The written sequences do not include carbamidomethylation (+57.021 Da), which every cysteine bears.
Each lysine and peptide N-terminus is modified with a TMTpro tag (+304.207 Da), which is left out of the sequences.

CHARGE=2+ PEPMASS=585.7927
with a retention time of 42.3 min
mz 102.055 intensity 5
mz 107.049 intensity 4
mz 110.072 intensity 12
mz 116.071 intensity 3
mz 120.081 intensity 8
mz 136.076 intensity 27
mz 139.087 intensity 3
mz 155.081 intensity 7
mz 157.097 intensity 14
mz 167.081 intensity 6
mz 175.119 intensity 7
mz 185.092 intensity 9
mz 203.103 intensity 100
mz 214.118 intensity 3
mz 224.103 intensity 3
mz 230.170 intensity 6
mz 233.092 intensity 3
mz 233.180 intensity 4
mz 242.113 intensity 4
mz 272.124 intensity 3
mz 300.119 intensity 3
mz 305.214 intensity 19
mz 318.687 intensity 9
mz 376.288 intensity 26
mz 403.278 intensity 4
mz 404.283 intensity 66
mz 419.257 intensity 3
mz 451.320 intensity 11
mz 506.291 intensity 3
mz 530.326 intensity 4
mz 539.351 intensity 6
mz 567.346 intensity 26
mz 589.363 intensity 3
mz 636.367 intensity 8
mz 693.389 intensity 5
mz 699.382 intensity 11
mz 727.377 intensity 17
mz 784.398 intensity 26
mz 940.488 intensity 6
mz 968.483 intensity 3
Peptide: VYCGPSPS (0.95)
PTMs: only the fixed ones | Chemical formula: C45[13C]7H80N10[15N]2O16S | Error: -0.3 ppm | Matched intensity: 73% | Backbone bonds with an ion: 5 of 7 | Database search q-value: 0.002 | Observed mass: 1169.571 Da | Peptide ends: one end was not made by the enzyme | Order taken from the database: P5-S6, P7-S8
Ion assignments: 203.103 = y2; 404.283 = b1; 136.076 = Y immonium; 784.398 = b4; 376.288 = a1; 567.346 = b2; 305.214 = cleaved tag; 727.377 = b3; 699.382 = a3; 185.092 = y2-H2O; 155.081 = internal GP; 940.488 = a6; 539.351 = a2; 242.113 = internal GPS; 224.103 = internal GPS-H2O; 272.124 = y3-H2O; 968.483 = b6

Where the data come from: Source organism: Homo sapiens. Sample details: strain: HEK293; material: cells; fraction: 8. The proteins had been digested by trypsin. Data were collected with HCD fragmentation on Q Exactive.